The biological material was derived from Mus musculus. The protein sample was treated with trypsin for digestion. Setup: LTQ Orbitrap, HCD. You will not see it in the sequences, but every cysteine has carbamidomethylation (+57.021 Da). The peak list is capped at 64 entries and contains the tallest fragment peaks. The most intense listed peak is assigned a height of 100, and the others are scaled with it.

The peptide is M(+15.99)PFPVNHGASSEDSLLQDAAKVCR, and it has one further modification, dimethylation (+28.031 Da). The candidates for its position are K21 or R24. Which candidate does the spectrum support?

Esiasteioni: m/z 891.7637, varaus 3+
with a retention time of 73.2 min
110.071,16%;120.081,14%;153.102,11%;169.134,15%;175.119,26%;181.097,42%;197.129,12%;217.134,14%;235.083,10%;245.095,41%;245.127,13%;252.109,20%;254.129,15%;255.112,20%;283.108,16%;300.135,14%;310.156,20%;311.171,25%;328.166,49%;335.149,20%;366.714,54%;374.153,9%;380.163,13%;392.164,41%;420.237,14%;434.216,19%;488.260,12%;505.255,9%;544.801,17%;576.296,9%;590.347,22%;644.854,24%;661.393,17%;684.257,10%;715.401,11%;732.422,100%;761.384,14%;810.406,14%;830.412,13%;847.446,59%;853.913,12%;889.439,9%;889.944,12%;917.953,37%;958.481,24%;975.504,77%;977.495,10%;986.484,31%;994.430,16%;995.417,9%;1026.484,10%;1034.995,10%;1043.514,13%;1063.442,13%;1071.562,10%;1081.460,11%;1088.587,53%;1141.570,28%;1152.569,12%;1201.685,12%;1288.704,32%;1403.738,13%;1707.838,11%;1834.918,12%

The modified residue is K21: M(+15.99)PFPVNHGASSEDSLLQDAAK(+28.03)VCR. The ions y_1 at 175.119, y_2 at 335.149 and y_3 at 434.216 fit K21 and not R24.

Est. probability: 90%
Fragment ions: 175.12 [y_1]; 335.15 [y_2]; 434.22 [y_3]; 590.35 [y_4]; 661.39 [y_5]; 732.42 [y_6]; 366.71 [y_6²⁺]; 847.45 [y_7]; 975.50 [y_8]; 488.26 [y_8²⁺]; 1088.59 [y_9]; 544.80 [y_9²⁺]; 1201.69 [y_10]; 1288.70 [y_11]; 644.85 [y_11²⁺]; 1403.74 [y_12]; 810.41 [y_14²⁺]; 853.91 [y_15²⁺]; 889.44 [y_16²⁺]; 1834.92 [y_17]; 917.95 [y_17²⁺]; 986.48 [y_18²⁺]; 1043.51 [y_19²⁺]; 1141.57 [y_21²⁺]; 761.38 [y_21³⁺]; 245.10 [b_2]; 392.16 [b_3]; 715.40 [y_6-NH3]; 830.41 [y_7-NH3]; 958.48 [y_8-NH3]; 1071.56 [y_9-NH3]; 977.50 [y_18-H2O²⁺]; 1035.00 [y_19-NH3²⁺]; 181.10 [b_2-CH4SO]; 328.17 [b_3-CH4SO]; 374.15 [b_3-H2O]; 169.13 [int PV-CO]; 197.13 [int PV]; 217.13 [int PF-CO]; 245.13 [int PF]; 252.11 [int NH]; 311.17 [int PVN]; 505.26 [int PVNHG]; 110.07 [imm H]; 120.08 [imm F]; 889.94 [y_16²⁺ iso1]